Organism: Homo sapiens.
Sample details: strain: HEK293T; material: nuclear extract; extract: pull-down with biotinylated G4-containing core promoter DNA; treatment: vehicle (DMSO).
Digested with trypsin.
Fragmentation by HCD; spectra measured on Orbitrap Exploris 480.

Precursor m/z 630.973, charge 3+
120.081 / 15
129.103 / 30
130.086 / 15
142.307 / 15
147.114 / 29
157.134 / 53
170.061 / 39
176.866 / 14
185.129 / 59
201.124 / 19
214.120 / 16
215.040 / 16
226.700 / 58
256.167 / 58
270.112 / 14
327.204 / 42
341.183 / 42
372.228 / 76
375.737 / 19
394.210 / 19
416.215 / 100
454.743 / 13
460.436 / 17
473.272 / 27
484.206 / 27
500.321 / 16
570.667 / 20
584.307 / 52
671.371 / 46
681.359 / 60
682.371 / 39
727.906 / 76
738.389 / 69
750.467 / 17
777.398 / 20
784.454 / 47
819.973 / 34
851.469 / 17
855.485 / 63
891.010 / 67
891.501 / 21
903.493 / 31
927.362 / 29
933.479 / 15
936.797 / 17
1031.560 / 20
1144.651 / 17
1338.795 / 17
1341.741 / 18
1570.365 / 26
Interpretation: GGAEEPGAEELLGPPAPGDK
Confidence in the match: high
Next best: nothing close
Formula: C81H127N21O31
Calculated monoisotopic mass: 1889.9007 Da
Bond coverage: 7 of 19
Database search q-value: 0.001
Protein: Motor neuron and pancreas homeobox protein 1 (MNX1, P50219)
Protein positions: 323-342
Taxon: Homo sapiens
Neutral mass: 1889.897 Da
Order taken from the database: G1-E10, P15-A16, P17-D19
Fragment matches:
mz,ion
129.103,y1-H2O
130.086,y1-NH3
147.114,y1
270.112,int. PGD
341.183,y7++
416.215,y4
484.206,int. PGAEE
584.307,y6
681.359,y7
738.389,y8
851.469,y9
927.362,b10